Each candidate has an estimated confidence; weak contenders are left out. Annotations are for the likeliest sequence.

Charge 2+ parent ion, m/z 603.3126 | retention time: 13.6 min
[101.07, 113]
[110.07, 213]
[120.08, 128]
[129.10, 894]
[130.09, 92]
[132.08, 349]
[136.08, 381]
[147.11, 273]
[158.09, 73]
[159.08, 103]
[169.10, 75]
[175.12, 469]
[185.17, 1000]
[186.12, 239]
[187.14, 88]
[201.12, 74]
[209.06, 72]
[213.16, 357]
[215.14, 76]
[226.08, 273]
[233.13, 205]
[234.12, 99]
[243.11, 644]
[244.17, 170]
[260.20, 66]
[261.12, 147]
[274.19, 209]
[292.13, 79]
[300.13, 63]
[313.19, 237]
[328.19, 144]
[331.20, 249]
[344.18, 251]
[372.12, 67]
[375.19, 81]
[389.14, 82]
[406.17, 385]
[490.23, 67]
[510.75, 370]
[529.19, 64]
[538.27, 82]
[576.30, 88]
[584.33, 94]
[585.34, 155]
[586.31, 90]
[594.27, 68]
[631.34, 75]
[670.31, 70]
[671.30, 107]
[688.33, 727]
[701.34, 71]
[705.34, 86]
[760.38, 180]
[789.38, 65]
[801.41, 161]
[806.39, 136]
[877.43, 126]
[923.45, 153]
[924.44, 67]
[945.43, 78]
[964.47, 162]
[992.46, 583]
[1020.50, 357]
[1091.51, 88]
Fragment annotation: 175.12 is y1; 136.08 is imm Y; 510.75 is y8²⁺; 1020.50 is y8; 186.12 is b2; 274.19 is y2; 760.38 is y6; 923.45 is y7; 328.19 is internal VEV; 631.34 is y5; 169.10 is b2-NH3; 158.09 is y1-NH3
Peptide: GKPYEEVEVR (99%)
Elemental formula: C53H84N14O18
Calculated monoisotopic mass: 1204.6088 Da
Error: +1.5 ppm
Bonds covered: 6 of 9
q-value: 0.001
Observed mass: 1204.611 Da
Order taken from the database: G1-K2, E6-E8

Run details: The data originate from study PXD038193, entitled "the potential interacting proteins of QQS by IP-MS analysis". The sample was sourced from Arabidopsis thaliana. Sample conditions: material: anthers; time: flower stage 12-15; genotype: wild type; extract: anti-FLAG immunoprecipitation. Digestion: trypsin. Acquisition: HCD on LTQ.